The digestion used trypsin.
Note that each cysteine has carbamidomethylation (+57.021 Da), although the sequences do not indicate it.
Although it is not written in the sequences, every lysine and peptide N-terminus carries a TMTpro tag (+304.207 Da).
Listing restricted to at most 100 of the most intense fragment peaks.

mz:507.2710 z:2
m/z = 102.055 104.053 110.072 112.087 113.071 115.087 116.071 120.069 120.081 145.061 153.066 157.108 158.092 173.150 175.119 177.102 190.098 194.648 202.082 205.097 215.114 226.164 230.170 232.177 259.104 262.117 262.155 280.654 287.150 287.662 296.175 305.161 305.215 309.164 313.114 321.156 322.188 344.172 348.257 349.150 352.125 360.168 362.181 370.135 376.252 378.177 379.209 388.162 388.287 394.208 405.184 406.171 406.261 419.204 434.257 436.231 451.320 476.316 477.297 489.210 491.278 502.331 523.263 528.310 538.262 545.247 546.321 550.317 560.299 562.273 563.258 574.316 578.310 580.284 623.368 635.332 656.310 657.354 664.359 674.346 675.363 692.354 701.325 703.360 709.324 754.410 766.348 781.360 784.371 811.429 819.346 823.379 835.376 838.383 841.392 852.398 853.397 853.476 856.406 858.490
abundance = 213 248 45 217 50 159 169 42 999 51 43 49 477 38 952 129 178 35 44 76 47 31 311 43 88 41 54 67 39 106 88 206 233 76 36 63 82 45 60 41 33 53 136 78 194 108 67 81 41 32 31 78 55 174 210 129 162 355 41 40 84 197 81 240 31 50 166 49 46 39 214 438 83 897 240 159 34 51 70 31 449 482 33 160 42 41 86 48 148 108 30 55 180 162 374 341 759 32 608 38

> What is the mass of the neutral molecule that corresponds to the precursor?
First m/z − 1.00728, then × 2: 1012.527 Da.

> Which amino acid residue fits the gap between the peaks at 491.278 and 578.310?
The peaks are 87.032 apart, matching serine (S) with residue mass 87.032.

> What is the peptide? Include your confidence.
EGSGGFR [99%]

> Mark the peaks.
{"immonium F": 120.081, "y1": 175.119, "y6": 580.284, "b5": 692.354, "y1-NH3": 158.092, "tag ion": 305.215, "immonium R-NH3": 112.087, "y6-NH3": 563.258, "immonium E": 102.055, "b1": 434.257, "y2-NH3": 305.161, "y4-NH3": 419.204, "b4": 635.332, "y3-NH3": 362.181, "y4": 436.231, "int GSGG": 259.104, "b2": 491.278, "b3": 578.310, "y2": 322.188, "y5": 523.263, "a5": 664.359, "y3": 379.209, "a1": 406.261, "y1-H2O": 157.108, "a3": 550.317, "b3-H2O": 560.299, "int GSG": 202.082, "int GGF": 262.117, "int SGGF": 349.150, "y6-H2O": 562.273, "b5-H2O": 674.346}

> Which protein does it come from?
Translin-associated protein X (TSNAX, Q99598), residues 5 to 11.

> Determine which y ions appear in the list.
y1, y2, y3, y4, y5 and y6.

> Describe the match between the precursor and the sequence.
We calculate m/z 507.2704, so the error is +1.2 ppm.